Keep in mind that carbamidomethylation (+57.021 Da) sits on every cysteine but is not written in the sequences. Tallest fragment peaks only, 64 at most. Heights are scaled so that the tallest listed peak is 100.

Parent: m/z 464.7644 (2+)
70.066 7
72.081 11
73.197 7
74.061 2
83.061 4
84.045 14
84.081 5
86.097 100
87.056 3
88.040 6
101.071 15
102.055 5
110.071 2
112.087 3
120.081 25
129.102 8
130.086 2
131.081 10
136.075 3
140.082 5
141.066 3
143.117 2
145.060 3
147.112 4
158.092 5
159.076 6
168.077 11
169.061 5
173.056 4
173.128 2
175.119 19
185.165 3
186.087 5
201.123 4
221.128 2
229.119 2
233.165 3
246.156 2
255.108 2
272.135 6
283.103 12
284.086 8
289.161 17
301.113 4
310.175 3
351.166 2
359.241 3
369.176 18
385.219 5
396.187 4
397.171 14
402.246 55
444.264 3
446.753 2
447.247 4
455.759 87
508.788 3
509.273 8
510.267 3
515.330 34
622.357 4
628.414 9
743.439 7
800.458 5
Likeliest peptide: QGDLLLNR 99%
Molecular formula: C39H69N13O13 | Calculated mass: 927.5138 Da | Error: +0.5 ppm | Bonds covered: 7 of 7 | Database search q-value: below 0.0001 | Precursor neutral mass: 927.514 Da
What each peak is:
Imm-Q-NH3: 84.045
Imm-L/I: 86.097
Imm-N: 87.056
Imm-D: 88.040
a1: 101.071
Imm-R-NH3: 112.087
internal GD-CO: 145.060
a2: 158.092
b2-H2O: 168.077
b2-NH3: 169.061
internal GD: 173.056
y1: 175.119
b2: 186.087
internal DL-CO: 201.123
internal DL: 229.119
y2-NH3: 272.135
b3-H2O: 283.103
b3-NH3: 284.086
y2: 289.161
b3: 301.113
y3-NH3: 385.219
b4-H2O: 396.187
b4-NH3: 397.171
y3: 402.246
p-H2O++: 455.759
b5-H2O: 509.273
y4: 515.330
b6-H2O: 622.357
y5: 628.414
y6: 743.439
y7: 800.458

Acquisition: Biological source: Nematostella vectensis. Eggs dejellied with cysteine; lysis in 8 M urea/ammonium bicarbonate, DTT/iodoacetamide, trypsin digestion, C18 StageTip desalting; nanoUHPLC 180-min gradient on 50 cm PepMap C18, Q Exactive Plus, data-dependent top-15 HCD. The peptides result from digestion with trypsin. The experiment used HCD for fragmentation.